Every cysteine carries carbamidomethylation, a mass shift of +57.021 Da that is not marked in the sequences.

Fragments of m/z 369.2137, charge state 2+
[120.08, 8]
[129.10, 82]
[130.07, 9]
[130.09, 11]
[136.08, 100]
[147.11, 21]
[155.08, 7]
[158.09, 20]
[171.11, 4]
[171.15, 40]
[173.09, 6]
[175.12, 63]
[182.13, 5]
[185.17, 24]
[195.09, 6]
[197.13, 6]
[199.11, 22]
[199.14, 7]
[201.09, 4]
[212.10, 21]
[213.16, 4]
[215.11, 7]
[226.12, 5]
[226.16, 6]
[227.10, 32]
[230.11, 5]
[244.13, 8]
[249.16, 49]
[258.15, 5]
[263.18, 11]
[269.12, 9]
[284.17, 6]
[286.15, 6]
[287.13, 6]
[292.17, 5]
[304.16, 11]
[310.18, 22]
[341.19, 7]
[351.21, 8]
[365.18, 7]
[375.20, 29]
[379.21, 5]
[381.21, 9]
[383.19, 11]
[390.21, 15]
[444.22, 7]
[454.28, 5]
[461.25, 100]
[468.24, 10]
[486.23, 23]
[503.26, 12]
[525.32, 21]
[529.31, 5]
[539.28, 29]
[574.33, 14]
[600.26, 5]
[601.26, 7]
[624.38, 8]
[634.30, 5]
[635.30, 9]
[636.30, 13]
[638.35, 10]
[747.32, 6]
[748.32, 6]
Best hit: VVASAYK
Certainty: near certain
Mods: none
Formula: C34H56N8O10
Backbone bonds with an ion: 6 of 6
From protein: Xylulose kinase (xylB, Q2RGW8)
Location: 25-31
Order not shown by the fragments: none
Peaks accounted for:
129.10: y1-H2O
130.09: y1-NH3
136.08: imm. Y
147.11: y1
171.15: a2
199.14: b2
212.10: int. ASA-H2O
230.11: int. ASA
258.15: int. VAS
292.17: y2-H2O
310.18: y2
381.21: y3
468.24: y4
539.28: y5
638.35: y6

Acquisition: Material from Moorella thermoacetica ATCC 39073 was analysed. Conditions of this sample: strain: ATCC 39073. Cleaved with trypsin. The measurements used Orbitrap Fusion Lumos as the mass spectrometer and HCD for fragmentation.